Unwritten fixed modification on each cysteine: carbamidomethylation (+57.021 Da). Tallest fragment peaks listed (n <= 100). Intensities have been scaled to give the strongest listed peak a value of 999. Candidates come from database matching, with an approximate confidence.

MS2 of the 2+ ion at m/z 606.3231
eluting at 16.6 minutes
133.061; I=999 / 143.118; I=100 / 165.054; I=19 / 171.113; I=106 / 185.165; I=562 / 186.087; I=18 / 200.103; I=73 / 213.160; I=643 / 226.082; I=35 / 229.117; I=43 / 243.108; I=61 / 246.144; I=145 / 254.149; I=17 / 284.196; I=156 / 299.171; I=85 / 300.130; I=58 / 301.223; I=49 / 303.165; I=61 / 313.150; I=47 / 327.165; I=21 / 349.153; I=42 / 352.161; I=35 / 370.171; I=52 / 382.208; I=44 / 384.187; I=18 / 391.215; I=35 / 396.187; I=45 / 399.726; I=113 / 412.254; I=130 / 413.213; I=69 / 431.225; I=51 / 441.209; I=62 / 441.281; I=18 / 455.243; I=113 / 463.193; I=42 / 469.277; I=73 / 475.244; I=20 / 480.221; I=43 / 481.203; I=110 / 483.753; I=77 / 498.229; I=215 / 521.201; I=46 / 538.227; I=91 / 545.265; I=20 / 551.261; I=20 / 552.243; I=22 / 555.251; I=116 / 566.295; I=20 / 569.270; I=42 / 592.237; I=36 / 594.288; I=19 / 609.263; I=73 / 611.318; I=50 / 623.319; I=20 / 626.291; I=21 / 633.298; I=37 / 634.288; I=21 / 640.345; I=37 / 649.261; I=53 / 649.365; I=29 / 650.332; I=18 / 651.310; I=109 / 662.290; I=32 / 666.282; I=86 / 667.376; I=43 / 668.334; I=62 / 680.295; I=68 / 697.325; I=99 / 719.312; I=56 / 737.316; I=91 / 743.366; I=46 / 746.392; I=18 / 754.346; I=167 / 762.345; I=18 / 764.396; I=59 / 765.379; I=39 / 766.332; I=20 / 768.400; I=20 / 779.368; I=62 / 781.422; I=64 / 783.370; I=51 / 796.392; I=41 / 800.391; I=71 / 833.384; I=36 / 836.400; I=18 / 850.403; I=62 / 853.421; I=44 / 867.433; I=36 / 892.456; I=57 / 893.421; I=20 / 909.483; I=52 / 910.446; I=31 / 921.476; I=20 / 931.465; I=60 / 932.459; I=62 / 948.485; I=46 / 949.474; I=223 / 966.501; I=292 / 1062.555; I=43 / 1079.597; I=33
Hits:
* IVAQGPTNQGLN	firm, 99%
Formula: C51H86N16O18; Calculated monoisotopic mass: 1210.6306 Da; Intensity explained: 63%; Bond coverage: 9 of 11; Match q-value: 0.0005; From protein: ADAMTS-like protein 2 (Adamtsl2, Q7TSK7); Location: 300-311; Termini: one end was not made by the enzyme; Residues whose order the peaks leave open: I1-V2, P6-T7
Assigned peaks:
133.06: y1
143.12: internal VA-CO
171.11: internal VA
185.17: a2
186.09: internal QG
200.10: internal AQ
213.16: b2
229.12: y2-NH3
243.11: internal NQ
246.14: y2
284.20: b3
299.17: internal VAQ
300.13: internal NQG
303.17: y3
313.15: internal PTN
370.17: internal GPTN
384.19: internal QGPT
412.25: b4
413.21: y4-H2O
431.23: y4
441.21: internal PTNQ
441.28: a5
469.28: b5
498.23: internal PTNQG
545.27: y5
611.32: internal PTNQGL
649.37: b7-H2O
667.38: b7
743.37: y7
764.40: b8-NH3
781.42: b8
783.37: y8-NH3
800.39: y8
892.46: b9-NH3
909.48: b9
910.45: y9-H2O
948.49: b10-H2O
949.47: b10-NH3
966.50: b10
1062.56: b11-NH3

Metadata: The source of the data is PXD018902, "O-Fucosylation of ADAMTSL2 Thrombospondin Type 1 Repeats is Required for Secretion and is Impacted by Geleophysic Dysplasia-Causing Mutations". The sample originates from Mus musculus. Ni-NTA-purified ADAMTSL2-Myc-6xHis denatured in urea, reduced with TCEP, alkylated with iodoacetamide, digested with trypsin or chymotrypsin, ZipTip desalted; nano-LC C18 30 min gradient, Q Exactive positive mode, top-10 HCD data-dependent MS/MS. Experimental condition: strain: HEK293T (expression host); material: purified recombinant ADAMTSL2-Myc-6xHis protein. Protease: chymotrypsin. Mass spectrometer Q Exactive, fragmentation HCD.